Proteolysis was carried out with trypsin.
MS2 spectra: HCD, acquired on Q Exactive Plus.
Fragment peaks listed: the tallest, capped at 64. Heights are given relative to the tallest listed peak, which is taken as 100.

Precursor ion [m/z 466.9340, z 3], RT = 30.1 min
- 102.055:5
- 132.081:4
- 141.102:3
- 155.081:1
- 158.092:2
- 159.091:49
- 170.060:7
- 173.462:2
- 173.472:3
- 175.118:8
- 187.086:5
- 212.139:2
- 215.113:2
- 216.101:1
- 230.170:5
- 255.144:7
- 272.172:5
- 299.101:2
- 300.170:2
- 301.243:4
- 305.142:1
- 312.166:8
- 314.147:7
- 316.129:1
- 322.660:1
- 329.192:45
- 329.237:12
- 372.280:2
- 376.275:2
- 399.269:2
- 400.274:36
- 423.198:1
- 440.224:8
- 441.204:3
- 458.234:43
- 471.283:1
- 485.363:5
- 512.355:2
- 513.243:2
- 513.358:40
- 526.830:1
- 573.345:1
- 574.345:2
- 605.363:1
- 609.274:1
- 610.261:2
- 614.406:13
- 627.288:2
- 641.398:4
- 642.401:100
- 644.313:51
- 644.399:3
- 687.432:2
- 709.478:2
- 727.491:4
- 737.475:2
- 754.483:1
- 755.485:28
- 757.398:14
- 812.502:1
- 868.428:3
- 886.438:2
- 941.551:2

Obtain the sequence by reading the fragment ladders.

For the precursor at m/z 466.9340 in charge state 3+, the neutral mass is 1397.780 Da.

Beginning at water plus a proton (19.018), read the y ions from the C-terminus:
y1 175.118: +156.100 = R
y2 272.172: +97.054 = P
y3 329.192: +57.020 = G
y4 458.234: +129.042 = E
y5 644.313: +186.079 = W
y6 757.398: +113.085 = L/I
y7 886.438: +129.040 = E
Last y -> MH+ (whole peptide): 512.35 = an open gap

From the N-terminus, the b series, with one proton (1.007) as its origin:
b1 329.237: +328.230 = V with the terminal +229.16
b2 400.274: +71.037 = A
b3 513.358: +113.084 = L/I
b4 642.401: +129.043 = E
b5 755.485: +113.084 = L/I

Result: (+229.16)-VALELWEGPR, 1397.787 Da (calculated). Telling L from I takes more than these masses.

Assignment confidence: near certain, 99%
Labelled peaks: 642.401 (b4) | 644.313 (y5) | 159.091 (imm W) | 329.192 (y3) | 458.234 (y4) | 513.358 (b3) | 400.274 (b2) | 755.485 (b5) | 757.398 (y6) | 614.406 (a4) | 329.237 (b1) | 175.118 (y1) | 312.166 (y3-17) | 440.224 (y4-18) | 255.144 (y2-17) | 314.147 (y5-17^2) | 102.055 (imm E) | 272.172 (y2) | 230.170 (tag ion) | 485.363 (a3) | 727.491 (a5) | 301.243 (a1) | 441.204 (y4-17) | 868.428 (y7-18) | 372.280 (a2) | 886.438 (y7) | 627.288 (y5-17) | 737.475 (b5-18) | 300.170 (int(LW)) | 158.092 (y1-17) | 316.129 (int(WE)) | 155.081 (int(GP)) | 322.660 (y5^2)